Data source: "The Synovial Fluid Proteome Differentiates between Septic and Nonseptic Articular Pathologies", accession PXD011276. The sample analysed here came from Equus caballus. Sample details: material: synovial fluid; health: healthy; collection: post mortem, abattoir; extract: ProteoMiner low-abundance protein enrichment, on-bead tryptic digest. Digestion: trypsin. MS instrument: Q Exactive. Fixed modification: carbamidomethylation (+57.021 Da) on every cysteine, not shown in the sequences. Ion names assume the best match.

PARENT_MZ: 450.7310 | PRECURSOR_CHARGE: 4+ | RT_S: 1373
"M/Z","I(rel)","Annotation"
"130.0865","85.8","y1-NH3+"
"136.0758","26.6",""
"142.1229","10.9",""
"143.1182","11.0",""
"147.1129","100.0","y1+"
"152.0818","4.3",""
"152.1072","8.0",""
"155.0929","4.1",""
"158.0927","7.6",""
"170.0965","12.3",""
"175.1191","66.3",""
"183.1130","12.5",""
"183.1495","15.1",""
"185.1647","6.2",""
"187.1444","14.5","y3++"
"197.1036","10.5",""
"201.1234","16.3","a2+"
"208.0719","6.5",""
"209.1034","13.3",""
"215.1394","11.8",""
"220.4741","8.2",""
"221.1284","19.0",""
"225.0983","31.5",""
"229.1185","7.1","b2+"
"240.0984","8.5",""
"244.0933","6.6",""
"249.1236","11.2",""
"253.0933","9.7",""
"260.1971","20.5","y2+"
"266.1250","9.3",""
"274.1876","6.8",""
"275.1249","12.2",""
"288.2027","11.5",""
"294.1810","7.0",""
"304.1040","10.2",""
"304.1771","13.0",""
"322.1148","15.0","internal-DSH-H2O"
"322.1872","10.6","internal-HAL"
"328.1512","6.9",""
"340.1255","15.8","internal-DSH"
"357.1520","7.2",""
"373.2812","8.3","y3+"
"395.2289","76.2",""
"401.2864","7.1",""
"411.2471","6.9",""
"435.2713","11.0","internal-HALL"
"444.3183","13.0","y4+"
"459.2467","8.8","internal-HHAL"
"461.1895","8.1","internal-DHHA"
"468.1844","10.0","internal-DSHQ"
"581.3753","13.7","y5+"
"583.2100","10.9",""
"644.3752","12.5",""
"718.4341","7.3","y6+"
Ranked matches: {"LDSHQDTGIDHHALLK": "90%"}
Theoretical neutral mass: 1798.8962 Da
Mass error: -0.7 ppm
Intensity explained: 41%
Bonds covered: 7 of 15
Order not shown by the fragments: L1-D2, S3-D10